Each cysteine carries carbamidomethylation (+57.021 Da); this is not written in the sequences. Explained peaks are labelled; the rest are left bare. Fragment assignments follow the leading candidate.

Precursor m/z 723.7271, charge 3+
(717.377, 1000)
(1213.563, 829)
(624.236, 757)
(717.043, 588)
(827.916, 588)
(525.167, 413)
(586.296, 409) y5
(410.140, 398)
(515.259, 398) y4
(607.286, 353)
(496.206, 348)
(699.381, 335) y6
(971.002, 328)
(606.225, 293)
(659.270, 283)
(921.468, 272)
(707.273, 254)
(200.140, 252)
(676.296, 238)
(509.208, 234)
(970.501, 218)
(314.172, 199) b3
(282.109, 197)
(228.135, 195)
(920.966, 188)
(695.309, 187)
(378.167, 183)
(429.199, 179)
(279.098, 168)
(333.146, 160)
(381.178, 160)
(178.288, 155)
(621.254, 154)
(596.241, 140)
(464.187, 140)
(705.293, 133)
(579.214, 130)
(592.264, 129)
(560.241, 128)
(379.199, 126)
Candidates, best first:
1. EAIFALAQIEQE(me)LIAPENR, probability 0.15
2. EAIFALAQIE(me)QELIAPENR, probability 0.15
3. none of these, probability 0.70
Same sequence; the site is what is uncertain.
Measured neutral mass: 2168.159 Da

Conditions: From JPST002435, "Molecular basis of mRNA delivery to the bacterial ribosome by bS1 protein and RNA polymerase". The sample material stems from Escherichia coli. Recorded for this sample: fraction: peptide SEC fraction 7. Digestion was done with trypsin. Instrument: Orbitrap Fusion Lumos; fragmentation: HCD.